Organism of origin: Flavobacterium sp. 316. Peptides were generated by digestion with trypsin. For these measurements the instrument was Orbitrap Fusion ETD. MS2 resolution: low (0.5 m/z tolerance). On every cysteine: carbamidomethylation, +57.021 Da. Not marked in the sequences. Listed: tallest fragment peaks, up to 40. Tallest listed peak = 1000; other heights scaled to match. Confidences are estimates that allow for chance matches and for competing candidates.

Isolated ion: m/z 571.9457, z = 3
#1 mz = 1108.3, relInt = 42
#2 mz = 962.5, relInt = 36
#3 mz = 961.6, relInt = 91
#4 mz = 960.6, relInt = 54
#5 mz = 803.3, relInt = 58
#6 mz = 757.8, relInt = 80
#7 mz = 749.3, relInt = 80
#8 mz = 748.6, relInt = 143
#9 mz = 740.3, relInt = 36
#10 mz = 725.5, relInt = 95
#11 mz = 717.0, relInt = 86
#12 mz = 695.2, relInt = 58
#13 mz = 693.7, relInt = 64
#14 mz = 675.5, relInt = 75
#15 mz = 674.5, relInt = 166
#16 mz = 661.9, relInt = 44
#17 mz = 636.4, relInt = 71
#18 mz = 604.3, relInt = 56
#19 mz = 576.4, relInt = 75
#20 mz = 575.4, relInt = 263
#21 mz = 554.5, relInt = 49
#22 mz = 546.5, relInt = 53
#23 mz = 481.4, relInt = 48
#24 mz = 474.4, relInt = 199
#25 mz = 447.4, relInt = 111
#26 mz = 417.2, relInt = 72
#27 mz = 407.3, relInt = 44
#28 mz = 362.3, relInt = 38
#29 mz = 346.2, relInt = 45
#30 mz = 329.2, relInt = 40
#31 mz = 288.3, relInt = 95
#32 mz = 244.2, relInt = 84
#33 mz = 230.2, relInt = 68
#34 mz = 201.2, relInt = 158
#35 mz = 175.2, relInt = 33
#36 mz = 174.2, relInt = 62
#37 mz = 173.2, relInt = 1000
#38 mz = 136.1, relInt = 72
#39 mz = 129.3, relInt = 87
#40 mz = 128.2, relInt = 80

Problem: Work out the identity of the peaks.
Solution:
mz,ion
417.2,y3
474.4,y4
575.4,y5
288.3,y5²⁺
674.5,y6
960.6,y9
554.5,y10²⁺
693.7,y12²⁺
201.2,b2
329.2,b3
748.6,y13-H2O²⁺
173.2,a2
136.1,imm. Y
576.4,y5 13C
675.5,y6 13C

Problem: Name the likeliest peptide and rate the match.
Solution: TVQDYM(ox)GTQVTGNRK - confident, 99%